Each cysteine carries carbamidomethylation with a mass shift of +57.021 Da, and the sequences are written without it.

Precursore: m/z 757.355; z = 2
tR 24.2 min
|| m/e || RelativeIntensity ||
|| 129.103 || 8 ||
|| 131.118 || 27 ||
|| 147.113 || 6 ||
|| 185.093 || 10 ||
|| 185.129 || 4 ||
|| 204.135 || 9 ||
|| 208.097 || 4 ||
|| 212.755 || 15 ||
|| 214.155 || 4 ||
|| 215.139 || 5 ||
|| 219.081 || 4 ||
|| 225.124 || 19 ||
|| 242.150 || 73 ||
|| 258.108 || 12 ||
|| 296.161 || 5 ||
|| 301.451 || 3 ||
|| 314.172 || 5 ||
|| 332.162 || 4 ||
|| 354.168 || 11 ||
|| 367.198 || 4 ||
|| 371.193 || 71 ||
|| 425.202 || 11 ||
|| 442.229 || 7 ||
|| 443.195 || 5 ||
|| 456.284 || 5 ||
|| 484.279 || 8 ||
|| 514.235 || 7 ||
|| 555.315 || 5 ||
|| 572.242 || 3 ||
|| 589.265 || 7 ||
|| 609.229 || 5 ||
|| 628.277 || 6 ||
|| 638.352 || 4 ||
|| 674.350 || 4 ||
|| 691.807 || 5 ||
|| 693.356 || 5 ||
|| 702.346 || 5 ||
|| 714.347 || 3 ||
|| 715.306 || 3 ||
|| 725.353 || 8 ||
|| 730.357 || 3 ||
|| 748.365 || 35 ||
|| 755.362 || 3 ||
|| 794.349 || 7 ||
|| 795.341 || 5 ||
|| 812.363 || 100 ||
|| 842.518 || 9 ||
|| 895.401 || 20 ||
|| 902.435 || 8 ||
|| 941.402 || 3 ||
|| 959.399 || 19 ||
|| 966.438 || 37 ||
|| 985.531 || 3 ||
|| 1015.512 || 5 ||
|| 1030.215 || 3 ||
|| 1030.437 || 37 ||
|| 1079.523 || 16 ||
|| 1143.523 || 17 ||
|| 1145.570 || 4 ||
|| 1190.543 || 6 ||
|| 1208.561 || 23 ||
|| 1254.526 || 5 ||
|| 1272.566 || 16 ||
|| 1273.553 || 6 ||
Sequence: LQEIAM(ox)PSNM(ox)YGK
Posterior probability: 99%
Modified residues: oxidation on M6 and oxidation on M10; Bond coverage: 11 of 12; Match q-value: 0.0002; Protein match: Acta1 protein (dpp4, B5DDZ4); Residues: 485-497; Precursor neutral mass: 1512.695 Da; Order not fixed by the main ion series: L1-Q2
Explained peaks: 129.103 [y1-H2O], 147.113 [y1], 185.093 [PS internal], 185.129 [IA internal], 204.135 [y2], 214.155 [a2], 219.081 [AM(ox) internal], 225.124 [b2-NH3], 242.150 [b2], 258.108 [QE internal], 296.161 [EIA-H2O internal], 314.172 [EIA internal], 332.162 [IAM(ox) internal], 354.168 [b3-NH3], 367.198 [y3], 371.193 [b3], 442.229 [QEIA internal], 456.284 [a4], 484.279 [b4], 514.235 [y4], 555.315 [b5], 628.277 [y5], 638.352 [b6-CH4SO], 691.807 [y12-H2O++], 702.346 [b6], 715.306 [y6], 725.353 [prec-CH4SO++], 748.365 [y7-CH4SO], 794.349 [y7-H2O], 795.341 [y7-NH3], 812.363 [y7], 895.401 [y8-CH4SO], 959.399 [y8], 966.438 [y9-CH4SO], 1030.437 [y9], 1079.523 [y10-CH4SO], 1143.523 [y10], 1208.561 [y11-CH4SO], 1272.566 [y11]

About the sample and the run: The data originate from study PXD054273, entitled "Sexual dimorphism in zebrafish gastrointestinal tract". The sample analysed here came from Danio rerio. Sample conditions: material: gastrointestinal tract. Digest: trypsin. Instrument used: Q Exactive HF. Fragmentation used: HCD.